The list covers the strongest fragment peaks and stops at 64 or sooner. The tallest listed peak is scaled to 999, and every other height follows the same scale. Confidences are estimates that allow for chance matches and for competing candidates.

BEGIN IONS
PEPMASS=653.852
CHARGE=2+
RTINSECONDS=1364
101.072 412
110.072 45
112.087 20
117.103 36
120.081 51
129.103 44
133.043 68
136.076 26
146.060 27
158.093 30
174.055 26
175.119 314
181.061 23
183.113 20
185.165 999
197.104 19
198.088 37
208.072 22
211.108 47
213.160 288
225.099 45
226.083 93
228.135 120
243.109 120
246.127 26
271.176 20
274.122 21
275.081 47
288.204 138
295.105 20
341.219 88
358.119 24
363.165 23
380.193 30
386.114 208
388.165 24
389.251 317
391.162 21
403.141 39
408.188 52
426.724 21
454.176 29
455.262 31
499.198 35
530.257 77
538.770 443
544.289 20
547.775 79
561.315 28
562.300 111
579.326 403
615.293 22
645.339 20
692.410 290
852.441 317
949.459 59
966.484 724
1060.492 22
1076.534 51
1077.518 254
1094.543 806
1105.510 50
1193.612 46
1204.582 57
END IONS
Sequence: LVQNC(+57.02)LW(+3.99)TLR
Assignment confidence: 0.90
Competing matches: none
Modified residues: carbamidomethylation on C5 and oxidation to kynurenine on W7
Share of listed intensity explained: 85%
Backbone bonds with an ion: 9 of 9
Neutral mass: 1305.689 Da
Order not shown by the fragments: none
Peak annotations: a2 at 185.165 | y8 at 1094.543 | y7 at 966.484 | y8-H2O(2+) at 538.770 | immonium Q at 101.072 | y4 at 579.326 | y6 at 852.441 | y3 at 389.251 | y1 at 175.119 | y5 at 692.410 | b2 at 213.160 | y8-NH3 at 1077.518 | y2 at 288.204 | int QN at 243.109 | int VQ at 228.135 | y4-NH3 at 562.300 | b3 at 341.219 | y8(2+) at 547.775 | immonium C(cam) at 133.043 | y7-NH3 at 949.459 | y8-H2O at 1076.534 | int NC(+57.02) at 275.081 | y9 at 1193.612 | int QNC(+57.02) at 403.141 | b4 at 455.262 | y1-NH3 at 158.093 | y4-H2O at 561.315 | int C(+57.02)L-CO at 246.127 | int NC(+57.02)L at 388.165 | b5 at 615.293 | y6(2+) at 426.724 | int C(+57.02)L at 274.122 | y2-NH3 at 271.176 | immonium R-NH3 at 112.087 | prec-NH3(2+) at 645.339

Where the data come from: The sample is from Homo sapiens. The sample: material: pulmonary fibroblasts; fraction: gel band 7; extract: silver-stained gel band, in-gel tryptic digest. The digest was prepared with trypsin. Peptides were fragmented with HCD and the spectra were recorded on Orbitrap Eclipse.